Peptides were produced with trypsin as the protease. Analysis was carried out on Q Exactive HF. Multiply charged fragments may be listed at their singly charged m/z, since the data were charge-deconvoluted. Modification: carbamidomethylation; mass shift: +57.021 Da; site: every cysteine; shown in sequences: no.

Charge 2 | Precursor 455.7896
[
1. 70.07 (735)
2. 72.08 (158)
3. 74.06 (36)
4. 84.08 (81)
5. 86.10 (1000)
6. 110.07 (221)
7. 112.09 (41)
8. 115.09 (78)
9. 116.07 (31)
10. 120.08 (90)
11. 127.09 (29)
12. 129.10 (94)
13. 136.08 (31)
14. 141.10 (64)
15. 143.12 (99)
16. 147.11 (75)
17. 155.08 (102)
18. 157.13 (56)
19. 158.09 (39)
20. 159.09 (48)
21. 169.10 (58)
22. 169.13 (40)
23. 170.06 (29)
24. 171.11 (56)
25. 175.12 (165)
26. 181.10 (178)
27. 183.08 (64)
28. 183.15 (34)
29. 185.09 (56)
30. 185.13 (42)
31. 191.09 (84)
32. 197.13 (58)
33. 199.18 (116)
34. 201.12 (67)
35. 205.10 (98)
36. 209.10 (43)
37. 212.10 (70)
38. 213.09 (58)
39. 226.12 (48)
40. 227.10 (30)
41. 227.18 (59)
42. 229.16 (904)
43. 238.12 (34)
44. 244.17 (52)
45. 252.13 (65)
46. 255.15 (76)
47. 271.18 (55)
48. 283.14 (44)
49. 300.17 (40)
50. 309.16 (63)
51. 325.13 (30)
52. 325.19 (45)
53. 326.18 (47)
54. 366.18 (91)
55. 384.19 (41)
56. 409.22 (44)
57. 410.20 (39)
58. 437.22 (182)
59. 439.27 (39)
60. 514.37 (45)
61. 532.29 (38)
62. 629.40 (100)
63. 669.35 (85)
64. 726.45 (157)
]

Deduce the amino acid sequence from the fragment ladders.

The precursor at m/z 455.7896, charge 2+, has a neutral mass of 909.565 Da.

Start at 19.018 (water plus a proton) and follow the y series from the C-terminus:
y1 175.12: +156.10 = R
y ion 514.37: +339.25 = a gap (residues unknown)
y ion 629.40: +115.03 = D
y ion 726.45: +97.05 = P
Spacing between the final y ion and MH+: 184.12 = a gap (could be A + L/I, in either order)

The steps fix <184.12>PD<339.25>R, where a mass stands for residues that they leave open.

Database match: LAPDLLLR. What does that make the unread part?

LA accounts for the 184.12 gap (calc. 184.121).
LLL accounts for the 339.25 gap (calc. 339.252).
The peptide's calculated mass is 909.565 Da.

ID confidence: 0.90
Identified fragments: 70.07 = P immonium, 86.10 = L/I immonium, 112.09 = R-17 immonium, 157.13 = a2, 158.09 = y1-17, 175.12 = y1, 185.13 = b2, 271.18 = y2-17, 514.37 = y4, 629.40 = y5, 726.45 = y6